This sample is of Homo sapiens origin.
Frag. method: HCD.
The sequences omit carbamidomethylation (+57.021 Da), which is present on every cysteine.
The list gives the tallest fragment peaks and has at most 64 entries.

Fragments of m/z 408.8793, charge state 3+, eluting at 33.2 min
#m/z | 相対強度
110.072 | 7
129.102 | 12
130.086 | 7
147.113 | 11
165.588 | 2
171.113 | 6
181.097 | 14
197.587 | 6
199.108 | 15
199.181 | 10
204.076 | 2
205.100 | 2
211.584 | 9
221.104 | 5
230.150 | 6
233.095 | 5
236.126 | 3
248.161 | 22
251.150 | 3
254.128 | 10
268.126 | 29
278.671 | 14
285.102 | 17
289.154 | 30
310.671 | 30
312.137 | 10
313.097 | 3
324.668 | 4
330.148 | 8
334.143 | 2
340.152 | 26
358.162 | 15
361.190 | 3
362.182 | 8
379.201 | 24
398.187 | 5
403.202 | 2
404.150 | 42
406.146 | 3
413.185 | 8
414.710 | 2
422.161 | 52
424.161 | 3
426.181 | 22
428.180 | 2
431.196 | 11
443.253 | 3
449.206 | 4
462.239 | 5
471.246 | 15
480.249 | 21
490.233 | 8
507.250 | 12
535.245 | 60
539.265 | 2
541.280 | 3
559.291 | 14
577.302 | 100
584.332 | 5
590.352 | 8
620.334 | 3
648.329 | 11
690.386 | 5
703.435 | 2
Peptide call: HM(+15.99)HLIPTMTK (near certain, 99%)
Mods: oxidation on M2 | Chemical formula: C53H89N15O14S2 | Calculated monoisotopic mass: 1223.6155 Da | Error: +0.5 ppm | Protein match: Protein FAM136A (FAM136A, Q96C01) | Species: Homo sapiens
Fragment matches: {"y5": 577.302, "b4": 535.245, "b3": 422.161, "b3-H2O": 404.150, "y5 2+": 289.154, "b4 2+": 268.126, "y3": 379.201, "y2": 248.161, "y4": 480.249, "b2": 285.102, "b4-CH4SO": 471.246, "b3-CH4SO": 358.162, "internal PT": 199.108, "y3-H2O 2+": 181.097, "y5-H2O": 559.291, "y1-H2O": 129.102, "a4": 507.250, "y1": 147.113, "internal PTMT": 431.196, "b5": 648.329, "internal PTM-H2O": 312.137, "b3 2+": 211.584, "internal PTM": 330.148, "y1-NH3": 130.086, "H immonium": 110.072, "internal PT-CO": 171.113, "y2-H2O": 230.150, "y4-H2O": 462.239, "b2-CH4SO": 221.104, "y6": 690.386, "internal TM": 233.095, "b5-CH4SO": 584.332, "internal M(+15.99)HL": 398.187, "b5 2+": 324.668, "internal HL": 251.150, "y3-H2O": 361.190, "a5": 620.334, "precursor-NH3 3+": 403.202, "internal TMT": 334.143, "internal TM-CO": 205.100, "b7-H2O 2+": 414.710}